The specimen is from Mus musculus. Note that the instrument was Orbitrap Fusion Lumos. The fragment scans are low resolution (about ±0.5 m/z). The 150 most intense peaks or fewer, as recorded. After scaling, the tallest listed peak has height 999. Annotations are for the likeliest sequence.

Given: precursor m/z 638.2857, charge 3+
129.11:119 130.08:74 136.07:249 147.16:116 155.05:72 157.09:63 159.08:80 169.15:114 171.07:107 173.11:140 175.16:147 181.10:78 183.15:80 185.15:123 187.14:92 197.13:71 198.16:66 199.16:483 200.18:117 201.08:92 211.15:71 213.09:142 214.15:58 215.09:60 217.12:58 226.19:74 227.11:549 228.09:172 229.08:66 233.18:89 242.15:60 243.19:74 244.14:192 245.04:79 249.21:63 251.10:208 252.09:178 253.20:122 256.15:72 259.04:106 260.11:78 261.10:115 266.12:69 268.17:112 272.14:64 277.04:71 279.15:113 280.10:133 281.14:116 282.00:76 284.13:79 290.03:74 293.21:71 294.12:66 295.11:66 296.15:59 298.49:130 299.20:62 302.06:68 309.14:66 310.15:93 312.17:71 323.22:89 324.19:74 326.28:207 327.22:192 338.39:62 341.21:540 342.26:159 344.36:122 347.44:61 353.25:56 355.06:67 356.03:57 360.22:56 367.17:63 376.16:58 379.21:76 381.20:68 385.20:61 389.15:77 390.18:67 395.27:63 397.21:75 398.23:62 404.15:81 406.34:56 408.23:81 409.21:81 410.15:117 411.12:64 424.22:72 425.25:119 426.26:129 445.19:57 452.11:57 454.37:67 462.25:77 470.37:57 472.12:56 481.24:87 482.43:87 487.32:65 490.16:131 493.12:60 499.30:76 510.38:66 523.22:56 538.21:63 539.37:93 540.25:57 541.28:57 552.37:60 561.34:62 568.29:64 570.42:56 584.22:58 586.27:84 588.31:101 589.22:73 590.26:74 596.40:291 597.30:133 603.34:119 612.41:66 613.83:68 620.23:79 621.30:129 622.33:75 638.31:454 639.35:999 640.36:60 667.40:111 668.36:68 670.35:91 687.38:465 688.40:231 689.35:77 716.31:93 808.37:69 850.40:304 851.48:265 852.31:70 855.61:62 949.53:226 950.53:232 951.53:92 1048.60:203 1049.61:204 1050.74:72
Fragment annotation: 136.07 immonium Y, 147.16 y1, 244.14 y2, 341.21 y3, 425.25 y4-NH3 or b3, 490.16 b4-H3PO4, 499.30 y5, 588.31 b4, 596.40 y6, 597.30 y6 M+1, 667.40 y7, 687.38 b13-H3PO4++, 716.31 b6-H3PO4
Potential peptides:
1. S(ph)QEYLLDEGMAPGTPPK (0.99)
Modified residues: phosphorylation on S1; Theoretical neutral mass: 1911.8325 Da; Explained intensity: 15%; Cleavages seen: 7 of 16; Source protein: Caskin-1 (Caskin1, Q6P9K8); Order not shown by the fragments: S1-Y4, L5-M10, G13-T14